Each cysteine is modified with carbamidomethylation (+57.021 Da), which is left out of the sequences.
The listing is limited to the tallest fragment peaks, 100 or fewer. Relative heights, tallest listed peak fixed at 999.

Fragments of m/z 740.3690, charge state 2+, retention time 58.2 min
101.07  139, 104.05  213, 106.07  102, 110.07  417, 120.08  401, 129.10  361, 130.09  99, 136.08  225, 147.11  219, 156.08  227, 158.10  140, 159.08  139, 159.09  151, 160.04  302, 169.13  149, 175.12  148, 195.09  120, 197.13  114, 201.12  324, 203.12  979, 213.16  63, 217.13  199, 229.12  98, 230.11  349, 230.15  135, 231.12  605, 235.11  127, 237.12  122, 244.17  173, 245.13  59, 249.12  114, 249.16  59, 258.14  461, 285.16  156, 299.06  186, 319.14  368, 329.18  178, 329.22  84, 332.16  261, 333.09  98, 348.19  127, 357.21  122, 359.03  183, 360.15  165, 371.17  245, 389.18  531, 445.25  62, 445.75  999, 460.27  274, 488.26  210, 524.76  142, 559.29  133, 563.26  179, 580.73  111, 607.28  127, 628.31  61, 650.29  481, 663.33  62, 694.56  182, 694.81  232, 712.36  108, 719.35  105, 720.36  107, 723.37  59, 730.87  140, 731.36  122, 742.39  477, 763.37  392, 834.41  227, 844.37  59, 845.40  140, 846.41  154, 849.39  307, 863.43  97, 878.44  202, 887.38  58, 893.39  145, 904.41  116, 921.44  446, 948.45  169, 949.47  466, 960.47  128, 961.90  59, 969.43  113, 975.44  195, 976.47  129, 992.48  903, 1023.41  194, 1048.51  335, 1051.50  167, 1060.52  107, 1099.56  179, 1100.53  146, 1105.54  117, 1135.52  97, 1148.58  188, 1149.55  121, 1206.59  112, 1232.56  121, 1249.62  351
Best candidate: MVTGVASALSSR(+0.98)YH (0.90)
Molecular formula: C63H102N18O21S; Calculated mass: 1478.7188 Da; Precursor error: +3.2 ppm; Matched intensity: 43%; Protein: Hemoglobin subunit gamma-2 (HBG2, P69892); Species: Homo sapiens; Neutral mass: 1478.723 Da; Order taken from the database: M1-V2, S11-R12
Peak identities:
- 104.05: imm(M)
- 110.07: imm(H)
- 136.08: imm(Y)
- 156.08: y1
- 203.12: a2
- 230.11: int(ASA)
- 231.12: b2
- 258.14: int(VTG)
- 319.14: y2
- 329.18: int(TGVA)
- 332.16: b3
- 357.21: int(VTGV)
- 371.17: b4-H2O
- 389.18: b4
- 488.26: b5
- 559.29: b6
- 563.26: y4
- 628.31: b7-H2O
- 650.29: y5
- 731.36: precursor-H2O²⁺
- 763.37: y6
- 834.41: y7
- 904.41: y8-NH3
- 921.44: y8
- 975.44: y9-NH3
- 992.48: y9
- 1148.58: y11
- 1249.62: y12

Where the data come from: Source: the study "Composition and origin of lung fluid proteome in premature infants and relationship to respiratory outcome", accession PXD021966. Material from Homo sapiens was analysed. Sample details: material: tracheal aspirate; clinical group: intubated premature infant with lung injury. The proteins were cleaved with trypsin. These are HCD spectra acquired on Q Exactive.